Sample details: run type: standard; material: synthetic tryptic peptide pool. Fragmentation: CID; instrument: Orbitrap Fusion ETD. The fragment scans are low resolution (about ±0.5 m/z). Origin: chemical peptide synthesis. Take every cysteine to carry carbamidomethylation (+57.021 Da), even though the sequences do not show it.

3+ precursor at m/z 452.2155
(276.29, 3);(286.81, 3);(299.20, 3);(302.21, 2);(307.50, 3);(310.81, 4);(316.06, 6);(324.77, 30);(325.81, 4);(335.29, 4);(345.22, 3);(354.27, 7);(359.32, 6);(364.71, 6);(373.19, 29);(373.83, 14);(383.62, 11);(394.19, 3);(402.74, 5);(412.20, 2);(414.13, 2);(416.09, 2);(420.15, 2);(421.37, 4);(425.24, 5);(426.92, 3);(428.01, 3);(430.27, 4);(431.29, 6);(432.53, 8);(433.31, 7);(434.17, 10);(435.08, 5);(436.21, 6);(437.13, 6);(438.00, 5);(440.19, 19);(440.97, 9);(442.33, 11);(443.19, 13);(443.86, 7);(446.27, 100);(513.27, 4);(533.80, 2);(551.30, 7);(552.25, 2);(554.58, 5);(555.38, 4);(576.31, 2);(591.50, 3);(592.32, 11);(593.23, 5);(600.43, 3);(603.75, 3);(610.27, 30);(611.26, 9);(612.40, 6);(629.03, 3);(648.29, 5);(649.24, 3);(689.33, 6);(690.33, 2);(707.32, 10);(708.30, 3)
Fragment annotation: 324.77 b6(2+), 373.19 b7(2+), 412.20 y3, 442.33 y8-18(2+), 446.27 parent-18(3+), 513.27 y4, 551.30 b5, 552.25 b5 isotope, 592.32 y5-18, 610.27 y5, 611.26 y5 isotope, 648.29 b6, 649.24 b6 isotope, 707.32 y6, 708.30 y6 isotope
Leading candidate: MGHQPPPPTQQH - 99%
Modified residues: none
Explained intensity: 50%
Bonds covered: 5 of 11
Neutral mass: 1353.625 Da